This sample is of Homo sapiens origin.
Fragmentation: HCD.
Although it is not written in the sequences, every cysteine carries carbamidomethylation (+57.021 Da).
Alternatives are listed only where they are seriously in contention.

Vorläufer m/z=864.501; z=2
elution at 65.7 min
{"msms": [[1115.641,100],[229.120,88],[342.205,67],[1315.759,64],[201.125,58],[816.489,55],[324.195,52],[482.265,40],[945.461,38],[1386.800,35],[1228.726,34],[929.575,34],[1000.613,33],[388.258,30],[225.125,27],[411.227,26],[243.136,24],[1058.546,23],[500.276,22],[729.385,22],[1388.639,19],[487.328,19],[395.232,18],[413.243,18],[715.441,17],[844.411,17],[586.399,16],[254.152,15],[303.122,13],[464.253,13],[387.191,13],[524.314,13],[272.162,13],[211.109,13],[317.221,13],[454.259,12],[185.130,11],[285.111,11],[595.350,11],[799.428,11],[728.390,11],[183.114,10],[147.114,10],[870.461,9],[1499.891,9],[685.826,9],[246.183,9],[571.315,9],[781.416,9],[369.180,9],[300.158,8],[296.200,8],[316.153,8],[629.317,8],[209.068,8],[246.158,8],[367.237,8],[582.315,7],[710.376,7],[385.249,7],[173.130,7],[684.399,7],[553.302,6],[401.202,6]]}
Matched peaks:
- 147.114: y1 +K
- 246.183: y2 +V
- 317.221: y3 +A
- 388.258: y4 +A
- 487.328: y5 +V
- 586.399: y6 +V
- 715.441: y7 +E
- 816.489: y8 +T
- 929.575: y9 +L
- 1000.613: y10 +A
- 1115.641: y11 +D
- 1228.726: y12 +I
- 1315.759: y13 +S
- 1386.800: y14 +A
- 1499.891: y15 +L
- 229.120: b2 +EV
- 342.205: b3 +L
- 413.243: b4 +A
- 500.276: b5 +S
- 728.390: b7 +ID
- 799.428: b8 +A
- 211.109: b2-H2O
- 324.195: b3-H2O
- 395.232: b4-H2O
- 482.265: b5-H2O
- 595.350: b6-H2O
- 710.376: b7-H2O
- 781.416: b8-H2O
- 201.125: a2
- 385.249: a4
- 185.130: int. LA
- 254.152: int. LAS-H2O
- 272.162: int. LAS
- 300.158: int. IDA
- 316.153: int. SID
- 387.191: int. ASID
Sequence: EVLASIDALTEVVAAVK - 0.99
Mods: none
Matched intensity: 72%
Backbone bonds with an ion: 15 of 16
Taxon: Homo sapiens